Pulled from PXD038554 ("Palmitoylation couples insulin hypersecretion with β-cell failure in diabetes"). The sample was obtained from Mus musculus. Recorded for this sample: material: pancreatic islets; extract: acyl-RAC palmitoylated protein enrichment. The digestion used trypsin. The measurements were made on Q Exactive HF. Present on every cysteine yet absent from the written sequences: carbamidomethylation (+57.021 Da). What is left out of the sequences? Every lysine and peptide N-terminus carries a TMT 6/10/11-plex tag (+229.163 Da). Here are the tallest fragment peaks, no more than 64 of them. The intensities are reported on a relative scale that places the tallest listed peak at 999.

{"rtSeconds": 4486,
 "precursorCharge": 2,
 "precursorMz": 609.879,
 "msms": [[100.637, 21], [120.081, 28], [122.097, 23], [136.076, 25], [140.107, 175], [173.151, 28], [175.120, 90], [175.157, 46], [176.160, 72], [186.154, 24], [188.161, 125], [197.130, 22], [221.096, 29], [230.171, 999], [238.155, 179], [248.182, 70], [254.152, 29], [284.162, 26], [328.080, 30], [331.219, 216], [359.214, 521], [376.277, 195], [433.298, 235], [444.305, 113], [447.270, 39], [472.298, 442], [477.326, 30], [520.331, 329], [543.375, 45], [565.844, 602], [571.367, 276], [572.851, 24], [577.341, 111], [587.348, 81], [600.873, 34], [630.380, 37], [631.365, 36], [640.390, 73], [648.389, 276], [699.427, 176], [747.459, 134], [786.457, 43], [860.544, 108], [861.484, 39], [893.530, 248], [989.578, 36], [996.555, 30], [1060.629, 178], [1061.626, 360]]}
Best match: ELVQSGK
Reliability: 99%
Could also be: n/a
Chemical formula: C48[13C]8H97N11[15N]2O16
Theoretical neutral mass: 1217.7385 Da
Backbone bonds with an ion: 6 of 6
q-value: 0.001
Observed mass: 1217.743 Da
Termini: one end was not made by the enzyme
Order not shown by the fragments: none
Peak identities: 376.277: y1 | 433.298: y2 | 520.331: y3 | 648.389: y4 | 747.459: y5 | 860.544: y6 | 359.214: b1 | 472.298: b2 | 571.367: b3 | 699.427: b4 | 786.457: b5 | 630.380: y4-18 | 631.365: y4-17 | 331.219: a1 | 444.305: a2 | 543.375: a3 | 600.873: parent-18^2 | 230.171: cleaved tag